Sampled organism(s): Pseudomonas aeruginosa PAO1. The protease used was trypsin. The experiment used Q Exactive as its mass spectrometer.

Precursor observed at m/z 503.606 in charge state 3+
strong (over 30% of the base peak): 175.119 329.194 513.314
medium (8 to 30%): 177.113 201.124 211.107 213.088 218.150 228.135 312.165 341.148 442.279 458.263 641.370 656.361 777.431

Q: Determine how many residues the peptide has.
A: Residue count: 14.

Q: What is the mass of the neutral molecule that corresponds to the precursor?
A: Applying (m/z − 1.00728) × 3 yields 1507.796 Da.

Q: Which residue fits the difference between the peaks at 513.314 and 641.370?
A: It works out to 128.056, which fits glutamine (Q) (residue mass 128.059).

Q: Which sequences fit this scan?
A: KSELPTPDQALPGR
Conf.: 99%

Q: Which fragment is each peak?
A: 175.119 (y1), 329.194 (y3), 442.279 (y4), 513.314 (y5), 641.370 (y6), 458.263 (b4), 656.361 (b6), 312.165 (y3-NH3), 213.088 (PD internal), 341.148 (PDQ internal)

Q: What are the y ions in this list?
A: y1, y3, y4, y5 and y6.

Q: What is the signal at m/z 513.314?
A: The ion y5 gives the peak at m/z 513.314; it corresponds to the last 5 residues (ALPGR), charge 1+.

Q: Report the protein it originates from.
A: Peptide methionine sulfoxide reductase MsrA (msrA, Q9HUF1), residues 11 to 24.